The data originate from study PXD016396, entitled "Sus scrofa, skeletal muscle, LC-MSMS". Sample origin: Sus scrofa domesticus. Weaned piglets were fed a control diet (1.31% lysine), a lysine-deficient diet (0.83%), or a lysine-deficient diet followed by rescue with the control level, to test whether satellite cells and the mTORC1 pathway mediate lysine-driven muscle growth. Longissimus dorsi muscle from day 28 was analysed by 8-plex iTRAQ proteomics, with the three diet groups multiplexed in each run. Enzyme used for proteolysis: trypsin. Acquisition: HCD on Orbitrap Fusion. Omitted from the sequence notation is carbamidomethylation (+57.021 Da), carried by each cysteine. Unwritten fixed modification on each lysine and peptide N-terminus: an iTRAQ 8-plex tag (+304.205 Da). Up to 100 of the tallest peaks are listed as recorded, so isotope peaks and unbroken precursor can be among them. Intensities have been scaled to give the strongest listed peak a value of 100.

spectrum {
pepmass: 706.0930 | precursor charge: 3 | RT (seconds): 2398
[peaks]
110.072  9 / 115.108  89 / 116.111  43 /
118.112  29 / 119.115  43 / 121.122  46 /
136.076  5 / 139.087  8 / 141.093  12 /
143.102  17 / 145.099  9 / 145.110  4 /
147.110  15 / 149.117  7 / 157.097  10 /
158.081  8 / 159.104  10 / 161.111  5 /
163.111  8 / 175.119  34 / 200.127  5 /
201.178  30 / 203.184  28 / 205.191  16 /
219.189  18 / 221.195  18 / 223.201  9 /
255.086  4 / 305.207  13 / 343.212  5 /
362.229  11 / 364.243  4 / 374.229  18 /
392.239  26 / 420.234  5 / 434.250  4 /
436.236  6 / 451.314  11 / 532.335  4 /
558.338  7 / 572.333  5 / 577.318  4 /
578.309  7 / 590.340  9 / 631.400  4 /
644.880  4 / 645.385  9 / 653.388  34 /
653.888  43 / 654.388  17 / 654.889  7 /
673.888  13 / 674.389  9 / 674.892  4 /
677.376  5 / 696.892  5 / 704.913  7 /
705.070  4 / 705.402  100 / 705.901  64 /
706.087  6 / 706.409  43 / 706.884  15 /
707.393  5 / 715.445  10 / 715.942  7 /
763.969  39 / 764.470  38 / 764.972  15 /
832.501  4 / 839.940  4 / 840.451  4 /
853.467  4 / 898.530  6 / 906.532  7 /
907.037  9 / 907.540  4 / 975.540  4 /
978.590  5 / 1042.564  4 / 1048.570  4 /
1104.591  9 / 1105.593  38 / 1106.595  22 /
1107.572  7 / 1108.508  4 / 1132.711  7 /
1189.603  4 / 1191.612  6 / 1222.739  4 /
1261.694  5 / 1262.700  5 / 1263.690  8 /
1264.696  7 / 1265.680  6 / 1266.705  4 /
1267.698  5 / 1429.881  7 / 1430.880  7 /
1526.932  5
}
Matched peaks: 175.12 is y1, 558.34 is y5, 1132.71 is y8, 1429.88 is y11, 715.45 is y11++, 1526.93 is y12, 763.97 is y12++, 590.34 is b3, 572.33 is b3-H2O, 853.47 is b6-H2O, 115.11 is reporter ion, 116.11 is reporter ion, 118.11 is reporter ion, 119.12 is reporter ion, 121.12 is reporter ion, 715.94 is y11++ 13C, 764.47 is y12++ 13C, 764.97 is y12++ 13C2, 1430.88 is y11 13C
Candidate: SPTPPSIAAKAQLAR - 0.99
Precursor mass error: -2.5 ppm; Backbone bonds with an ion: 5 of 14; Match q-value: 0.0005; Precursor neutral mass: 2115.257 Da